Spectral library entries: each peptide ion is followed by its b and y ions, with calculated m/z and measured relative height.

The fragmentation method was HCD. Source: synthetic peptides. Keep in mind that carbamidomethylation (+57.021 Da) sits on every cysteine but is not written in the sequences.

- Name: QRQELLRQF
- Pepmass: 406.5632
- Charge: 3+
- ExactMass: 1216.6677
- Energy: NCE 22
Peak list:
166.086,47 = y1
271.638,24 = b4++
282.169,4 = y4++
285.167,7 = b2
328.180,9 = b5++
338.711,4 = y5++
413.226,4 = b3
450.246,38 = y3
462.772,9 = b7++
526.802,24 = b8++
542.268,51 = b4
545.312,11 = y8++
563.330,100 = y4
655.352,16 = b5
676.414,18 = y5

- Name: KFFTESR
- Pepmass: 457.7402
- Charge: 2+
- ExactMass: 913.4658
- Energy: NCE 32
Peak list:
175.119,7 = y1
262.151,28 = y2
276.171,5 = b2
391.194,5 = y3
423.239,2 = b3
492.241,22 = y4
639.310,96 = y5
786.378,100 = y6

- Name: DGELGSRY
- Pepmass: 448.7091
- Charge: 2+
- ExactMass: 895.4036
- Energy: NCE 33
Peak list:
173.056,25 = b2
182.081,5 = y1
298.164,1 = y5++
302.098,29 = b3
338.182,3 = y2
425.214,10 = y3
482.236,100 = y4
595.320,65 = y5
724.362,7 = y6
781.384,2 = y7

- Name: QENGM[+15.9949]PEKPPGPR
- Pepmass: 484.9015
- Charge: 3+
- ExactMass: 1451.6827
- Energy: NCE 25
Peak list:
258.108,5 = b2
262.153,21 = y5++
326.200,8 = y6++
329.193,1 = y3
390.722,2 = y7++
426.246,19 = y4
439.248,100 = y8++
512.766,7 = y9++
523.299,46 = y5
541.277,25 = y10++
576.208,2 = b5
598.298,42 = y11++
651.394,5 = y6
662.819,8 = y12++
780.436,1 = y7
802.304,1 = b7
877.489,4 = y8